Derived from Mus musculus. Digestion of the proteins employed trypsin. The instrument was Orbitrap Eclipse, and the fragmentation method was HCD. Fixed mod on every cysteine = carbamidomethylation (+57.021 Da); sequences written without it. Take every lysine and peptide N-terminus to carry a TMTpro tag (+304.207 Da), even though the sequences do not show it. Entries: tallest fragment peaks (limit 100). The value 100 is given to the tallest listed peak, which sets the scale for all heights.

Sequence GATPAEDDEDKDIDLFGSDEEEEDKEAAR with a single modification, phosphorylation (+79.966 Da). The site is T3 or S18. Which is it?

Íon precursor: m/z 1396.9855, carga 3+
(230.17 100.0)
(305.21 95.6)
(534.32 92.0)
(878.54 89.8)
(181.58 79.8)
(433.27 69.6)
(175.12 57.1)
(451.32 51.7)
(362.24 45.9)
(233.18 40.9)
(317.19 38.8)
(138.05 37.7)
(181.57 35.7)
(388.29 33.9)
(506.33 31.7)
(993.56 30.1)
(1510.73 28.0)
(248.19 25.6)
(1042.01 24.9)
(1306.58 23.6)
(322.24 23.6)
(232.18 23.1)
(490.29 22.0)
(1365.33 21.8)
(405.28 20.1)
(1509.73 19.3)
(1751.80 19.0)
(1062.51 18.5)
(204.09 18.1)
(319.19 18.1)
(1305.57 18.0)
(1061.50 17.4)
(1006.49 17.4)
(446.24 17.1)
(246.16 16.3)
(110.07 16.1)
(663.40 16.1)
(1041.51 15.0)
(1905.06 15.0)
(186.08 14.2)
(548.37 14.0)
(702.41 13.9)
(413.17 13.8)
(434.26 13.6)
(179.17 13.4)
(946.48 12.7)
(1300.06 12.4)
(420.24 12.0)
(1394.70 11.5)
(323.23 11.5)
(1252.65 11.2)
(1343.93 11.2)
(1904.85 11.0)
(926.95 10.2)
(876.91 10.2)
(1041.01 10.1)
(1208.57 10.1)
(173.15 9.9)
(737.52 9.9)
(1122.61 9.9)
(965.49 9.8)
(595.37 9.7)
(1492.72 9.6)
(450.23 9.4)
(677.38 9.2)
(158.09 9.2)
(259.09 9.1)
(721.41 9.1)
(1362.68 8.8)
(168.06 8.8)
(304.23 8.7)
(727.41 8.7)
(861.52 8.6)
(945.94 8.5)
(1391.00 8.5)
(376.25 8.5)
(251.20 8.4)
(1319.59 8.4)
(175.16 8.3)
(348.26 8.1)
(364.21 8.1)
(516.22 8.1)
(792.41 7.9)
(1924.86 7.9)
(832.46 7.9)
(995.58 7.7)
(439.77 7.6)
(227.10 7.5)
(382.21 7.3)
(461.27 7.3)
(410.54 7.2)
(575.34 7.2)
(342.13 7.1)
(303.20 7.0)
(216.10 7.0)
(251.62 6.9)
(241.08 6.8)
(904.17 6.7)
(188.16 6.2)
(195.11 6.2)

S18 is the modified position, so the peptide reads GATPAEDDEDKDIDLFGS[Phospho]DEEEEDKEAAR. b3 at 534.32, b8 at 1061.50 and b10 at 1305.57 can be explained by S18 but not by T3.

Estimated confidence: 99%
Peaks accounted for: 158.09 y1-NH3, 175.12 y1, 246.16 y2, 305.21 whole tag, 317.19 y3, 362.24 b1, 405.28 a2, 413.17 internal PAED, 433.27 b2, 439.77 y5++, 446.24 y4, 506.33 a3, 534.32 b3, 677.38 internal EDK, 702.41 b5, 792.41 internal DEDK, 861.52 y5-NH3, 878.54 y5, 926.95 b12++, 946.48 b7, 993.56 y6, 1041.01 b14++, 1041.51 b14++ M+1, 1042.01 b14++ M+2, 1061.50 b8, 1062.51 b8 M+1, 1122.61 y7, 1305.57 b10, 1306.58 b10 M+1, 1362.68 y9-H2O, 1509.73 y10, 1510.73 y10 M+1